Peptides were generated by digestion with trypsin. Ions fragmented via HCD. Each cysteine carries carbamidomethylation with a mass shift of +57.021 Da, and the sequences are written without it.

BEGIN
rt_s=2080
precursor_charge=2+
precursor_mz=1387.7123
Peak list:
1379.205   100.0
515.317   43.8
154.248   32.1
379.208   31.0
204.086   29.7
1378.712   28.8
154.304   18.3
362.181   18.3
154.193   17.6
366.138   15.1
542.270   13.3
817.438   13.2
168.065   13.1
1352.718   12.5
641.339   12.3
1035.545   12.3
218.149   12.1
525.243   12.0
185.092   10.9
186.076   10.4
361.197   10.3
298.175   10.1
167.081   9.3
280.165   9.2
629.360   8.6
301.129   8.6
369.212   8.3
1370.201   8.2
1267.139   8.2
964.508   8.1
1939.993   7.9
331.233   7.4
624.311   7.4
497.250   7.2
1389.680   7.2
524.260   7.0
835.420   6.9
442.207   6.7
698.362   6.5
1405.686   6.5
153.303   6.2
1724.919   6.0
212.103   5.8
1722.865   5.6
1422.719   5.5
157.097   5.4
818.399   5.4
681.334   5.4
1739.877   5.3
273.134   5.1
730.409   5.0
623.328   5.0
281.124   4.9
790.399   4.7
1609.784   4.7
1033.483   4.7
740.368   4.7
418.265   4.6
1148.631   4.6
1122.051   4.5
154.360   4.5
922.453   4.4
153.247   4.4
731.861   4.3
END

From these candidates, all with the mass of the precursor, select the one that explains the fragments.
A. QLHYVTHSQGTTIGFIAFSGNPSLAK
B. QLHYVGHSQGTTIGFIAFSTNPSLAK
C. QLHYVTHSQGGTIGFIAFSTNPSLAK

QLHYVGHSQGTTIGFIAFSTNPSLAK, choice B.

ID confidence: 0.99
Peak annotations: internal VG (157.097); internal PS-H2O (167.081); internal PS (185.092); internal NP (212.103); y2+ (218.149); internal HY-CO (273.134); internal PSL-H2O (280.165); internal PSL (298.175); internal HY (301.129); y3+ (331.233); b3-H2O+ (361.197); b3-NH3+ (362.181); internal PSLA (369.212); b3+ (379.208); y4+ (418.265); y5+ (515.317); b4-H2O+ (524.260); b4-NH3+ (525.243); b4+ (542.270); b5-H2O+ (623.328); b5-NH3+ (624.311); y6+ (629.360); b5+ (641.339); b6-NH3+ (681.334); b6+ (698.362); y7+ (730.409); b14-NH3++ (731.861); b14++ (740.368); y8+ (817.438); b7-NH3+ (818.399); b7+ (835.420); b8+ (922.453); y9+ (964.508); b9-NH3+ (1033.483); y10+ (1035.545); b21-NH3++ (1122.051); y11+ (1148.631); y24++ (1267.139); y13+ (1352.718); precursor-H2O++ (1378.712); precursor-NH3++ (1379.205); b13-NH3+ (1405.686); b13+ (1422.719); b15-NH3+ (1609.784); b16-NH3+ (1722.865); y17+ (1724.919); b16+ (1739.877); y19+ (1939.993)